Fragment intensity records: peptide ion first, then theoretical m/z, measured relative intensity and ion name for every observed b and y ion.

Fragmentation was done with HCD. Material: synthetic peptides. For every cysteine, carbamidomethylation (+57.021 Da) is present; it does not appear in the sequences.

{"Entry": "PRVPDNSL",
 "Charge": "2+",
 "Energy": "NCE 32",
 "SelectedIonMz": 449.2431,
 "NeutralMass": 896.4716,
 "MZ": [132.102,219.134,254.161,283.158,340.180,353.230,383.696,450.282,545.257,565.309,644.325,679.352,766.384,800.426],
 "rel": [0.440,0.340,0.470,0.210,0.200,0.270,0.090,0.010,0.040,0.900,0.030,1.000,0.290,0.030],
 "label": ["y1","y2","b2","b5++","b6++","b3","b7++","b4","y5","b5","y6","b6","b7","y7"]}

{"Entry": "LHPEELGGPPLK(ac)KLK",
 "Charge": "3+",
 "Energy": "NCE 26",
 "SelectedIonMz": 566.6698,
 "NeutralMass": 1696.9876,
 "MZ": [251.150,433.297,461.808,490.319,546.861,606.288,611.382,675.903,724.430,768.534,833.415,865.587,922.608,979.630,1092.714,1221.757],
 "rel": [0.280,0.040,0.010,0.010,0.010,0.010,0.020,0.010,1.000,0.060,0.050,0.030,0.010,0.040,0.020,0.010],
 "label": ["b2","y7++","y8++","y9++","y10++","b5","y11++","y12++","y13++","y6","b8","y7","y8","y9","y10","y11"]}

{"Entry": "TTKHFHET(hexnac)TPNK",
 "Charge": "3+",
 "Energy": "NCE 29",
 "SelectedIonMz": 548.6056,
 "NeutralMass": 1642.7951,
 "MZ": [147.113,203.103,261.156,331.198,358.208,376.696,441.217,459.256,468.257,615.325,657.310,721.357,752.384,881.426],
 "rel": [0.020,0.030,0.010,0.020,0.120,0.020,0.020,0.020,0.020,0.030,0.020,1.000,0.020,0.020],
 "label": ["y1","b2","y2","b3","y3","b6++","b7++","y4","b4","b5","y9++","y10++","b6","b7"]}

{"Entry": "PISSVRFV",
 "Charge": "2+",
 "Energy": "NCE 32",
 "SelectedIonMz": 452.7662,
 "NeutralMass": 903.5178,
 "MZ": [118.086,211.144,265.155,298.176,421.256,520.324,607.356,694.388,807.472],
 "rel": [0.010,0.090,0.010,0.020,0.020,0.020,0.080,1.000,0.310],
 "label": ["y1","b2","y2","b3","y3","y4","y5","y6","y7"]}

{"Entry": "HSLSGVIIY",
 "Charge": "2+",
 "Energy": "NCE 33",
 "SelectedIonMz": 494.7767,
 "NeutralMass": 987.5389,
 "MZ": [182.081,225.098,295.165,338.182,425.214,482.236,581.304,694.388,807.472],
 "rel": [0.520,0.090,0.360,0.050,0.030,0.120,1.000,0.930,0.100],
 "label": ["y1","b2","y2","b3","b4","b5","b6","b7","b8"]}

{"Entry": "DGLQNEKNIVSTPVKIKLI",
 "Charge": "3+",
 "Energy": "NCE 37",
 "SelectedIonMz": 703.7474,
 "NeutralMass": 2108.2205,
 "MZ": [132.102,173.056,245.186,286.140,373.281,393.193,405.794,414.198,450.215,456.318,486.365,506.757,528.241,556.291,614.460,657.284,713.528,785.379,810.581,899.422,911.629,998.661,1012.506,1097.729,1111.574],
 "rel": [0.200,0.060,0.240,0.200,0.260,0.040,0.360,0.150,0.210,0.030,0.110,0.120,0.050,0.030,0.270,0.190,0.070,0.250,0.390,1.000,0.040,0.230,0.460,0.070,0.070],
 "label": ["y1","b2","y2","b3","y3","b7++","y7++","b4","b8++","y8++","y4","b9++","b5","b10++","y5","b6","y6","b7","y7","b8","y8","y9","b9","y10","b10"]}

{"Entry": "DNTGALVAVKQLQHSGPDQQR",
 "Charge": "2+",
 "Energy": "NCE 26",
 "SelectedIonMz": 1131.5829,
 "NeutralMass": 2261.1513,
 "MZ": [175.119,431.236,459.183,572.267,643.316,671.336,700.337,742.373,760.900,787.369,796.419,841.441,845.953,902.495,924.428,966.524,1017.048,1052.487,1074.069,1097.595,1165.571,1210.679,1293.629,1421.724],
 "rel": [0.091,0.586,0.081,0.111,0.121,0.101,0.232,0.121,0.091,0.313,0.202,0.141,0.172,0.172,0.273,0.081,0.131,0.141,1.000,0.091,0.121,0.081,0.151,0.141],
 "label": ["y1","y3","b5","b6","y5","b7","y6","b8","y13++","y7","y14++","b9","y15++","y16++","y8","y18++","y19++","y9","y20++","b11","y10","b12","y11","y12"]}

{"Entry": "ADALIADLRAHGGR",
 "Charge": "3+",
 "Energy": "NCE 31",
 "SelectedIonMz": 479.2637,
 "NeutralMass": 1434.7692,
 "MZ": [187.071,258.108,371.193,383.725,476.757,533.299,589.841,625.360,682.873],
 "rel": [0.250,0.250,0.030,0.090,0.110,1.000,0.490,0.620,0.250],
 "label": ["b2","b3","b4","y7++","y9++","y10++","y11++","y12++","y13++"]}

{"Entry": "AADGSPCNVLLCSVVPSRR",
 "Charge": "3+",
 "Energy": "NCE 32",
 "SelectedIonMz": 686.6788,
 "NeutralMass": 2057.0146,
 "MZ": [143.081,175.119,258.108,402.162,480.756,515.305,537.298,593.840,643.374,700.396,780.411,828.937,872.453,900.964,958.477,993.996],
 "rel": [0.070,0.030,0.030,0.020,0.020,0.020,0.030,0.060,0.020,0.100,0.110,1.000,0.110,0.310,0.300,0.030],
 "label": ["b2","y1","b3","b5","y8++","y4","y9++","y10++","y11++","y12++","y13++","y14++","y15++","y16++","y17++","y18++"]}

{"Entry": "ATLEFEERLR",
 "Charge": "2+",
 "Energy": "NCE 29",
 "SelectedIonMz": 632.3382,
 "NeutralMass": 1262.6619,
 "MZ": [173.092,175.119,286.176,288.203,425.233,444.304,489.754,546.296,562.287,573.347,596.820,702.389,976.473,978.500,1089.557],
 "rel": [0.365,1.000,0.063,0.222,0.937,0.540,0.222,0.762,0.095,0.413,0.349,0.095,0.333,0.302,0.270],
 "label": ["b2","y1","b3","y2","y6++","y3","y7++","y8++","b5","y4","y9++","y5","b8","y7","b9"]}